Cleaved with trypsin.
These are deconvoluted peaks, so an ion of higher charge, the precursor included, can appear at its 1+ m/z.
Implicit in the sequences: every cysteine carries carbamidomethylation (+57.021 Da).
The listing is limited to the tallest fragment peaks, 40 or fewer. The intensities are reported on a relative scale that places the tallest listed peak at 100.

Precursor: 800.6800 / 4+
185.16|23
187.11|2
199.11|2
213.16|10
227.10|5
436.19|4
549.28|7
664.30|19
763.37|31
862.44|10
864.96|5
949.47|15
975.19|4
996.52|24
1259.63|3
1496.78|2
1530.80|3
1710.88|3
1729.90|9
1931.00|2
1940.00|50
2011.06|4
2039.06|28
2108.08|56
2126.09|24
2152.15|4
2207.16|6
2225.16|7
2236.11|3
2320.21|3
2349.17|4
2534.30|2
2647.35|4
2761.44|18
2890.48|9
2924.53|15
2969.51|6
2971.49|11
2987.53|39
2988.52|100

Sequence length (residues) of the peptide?
Its length is 29 residues.

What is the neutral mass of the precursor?
In daltons, 3198.691, from (m/z − 1.00728) × 4.

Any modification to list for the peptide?
Yes, it bears oxidation on M12.

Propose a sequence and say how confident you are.
- VIPELNGKLTGM[Oxidation]AFRVPTPNVSVVDLTCR, 0.99

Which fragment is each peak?
y27+ iso1 2988.52, y27+ 2987.53, y6+ 763.37, y27+++ 996.52, a2+ 185.16, y5+ 664.30, y25+ 2761.44, y8+ 949.47, b2+ 213.16, y7+ 862.44, y26+ 2890.48, y4+ 549.28, y27-H2O+ 2969.51, internal PE 227.10, y3+ 436.19, b20+ 2152.15, y21+ 2349.17, y20+ 2236.11, y11+ 1259.63, internal PT 199.11, y17+ 1931.00, internal VS 187.11, y23+ 2534.30

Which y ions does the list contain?
y3, y4, y5, y6, y7, y8, y11, y17, y20, y21, y23, y25, y26 and y27.